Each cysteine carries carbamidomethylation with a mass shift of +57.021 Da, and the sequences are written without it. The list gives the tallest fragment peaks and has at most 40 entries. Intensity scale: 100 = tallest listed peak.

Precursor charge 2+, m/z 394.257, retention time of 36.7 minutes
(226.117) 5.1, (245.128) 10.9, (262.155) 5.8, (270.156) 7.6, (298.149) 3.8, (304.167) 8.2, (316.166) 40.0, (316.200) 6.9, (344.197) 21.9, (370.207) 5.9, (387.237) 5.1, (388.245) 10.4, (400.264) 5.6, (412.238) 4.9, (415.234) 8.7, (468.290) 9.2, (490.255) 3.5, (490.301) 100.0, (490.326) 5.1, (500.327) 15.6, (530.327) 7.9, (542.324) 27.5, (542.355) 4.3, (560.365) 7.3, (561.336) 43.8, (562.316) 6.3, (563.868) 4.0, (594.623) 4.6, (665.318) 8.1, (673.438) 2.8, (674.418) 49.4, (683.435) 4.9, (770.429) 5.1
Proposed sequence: LLAPFVK
Estimated confidence: probable
Modified residues: none
Theoretical neutral mass: 786.5004 Da
Share of listed intensity explained: 66%
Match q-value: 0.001
Organism: Caulobacter vibrioides
Neutral mass: 786.499 Da
Stretches of unproven order: P4-F5, V6-K7
What each peak is: y(4) = 490.301 | y(6) = 674.418 | y(5) = 561.336 | int(APF) = 316.166 | b(5) = 542.324 | int(PFV) = 344.197 | int(PF) = 245.128 | int(APFV) = 415.234

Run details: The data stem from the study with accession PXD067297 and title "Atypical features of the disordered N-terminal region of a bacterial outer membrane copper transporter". Sampled organism(s): Caulobacter vibrioides NA1000. The sample: strain: NA1000; medium: PYE. Digestion of the proteins employed trypsin. Mass spectrometer used: timsTOF Pro.